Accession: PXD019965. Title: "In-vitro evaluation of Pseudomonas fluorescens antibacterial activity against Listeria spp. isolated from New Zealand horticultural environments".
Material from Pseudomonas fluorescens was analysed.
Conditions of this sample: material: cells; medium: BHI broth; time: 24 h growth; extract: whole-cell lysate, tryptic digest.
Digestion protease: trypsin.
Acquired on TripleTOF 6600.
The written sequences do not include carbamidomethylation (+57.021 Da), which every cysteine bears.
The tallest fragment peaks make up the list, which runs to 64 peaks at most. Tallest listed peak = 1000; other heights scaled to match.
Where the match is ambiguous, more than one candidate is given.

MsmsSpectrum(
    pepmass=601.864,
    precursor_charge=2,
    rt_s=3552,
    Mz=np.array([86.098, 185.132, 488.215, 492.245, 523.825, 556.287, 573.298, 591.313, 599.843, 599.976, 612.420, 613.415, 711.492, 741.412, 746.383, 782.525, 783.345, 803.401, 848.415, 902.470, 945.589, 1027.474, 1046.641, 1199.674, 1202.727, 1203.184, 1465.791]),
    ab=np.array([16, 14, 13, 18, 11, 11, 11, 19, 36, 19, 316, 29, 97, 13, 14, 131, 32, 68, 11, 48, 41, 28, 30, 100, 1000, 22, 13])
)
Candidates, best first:
1. GVTYAVPLRVK (99%)
Modified residues: none
Molecular formula: C56H95N15O14
Bonds covered: 5 of 10
Protein: DNA-directed RNA polymerase subunit beta (rpoB, C3K2Y3)
Protein positions: 93-103
Peaks accounted for: y5 612.42 | y6 +V 711.49 | y7 +A 782.53 | y8 +Y 945.59 | y9 +T 1046.64 | y9^2+ 523.83 | b5 492.25 | b6 +V 591.31 | b6-H2O 573.30 | parent 1202.73 | Imm-L/I 86.10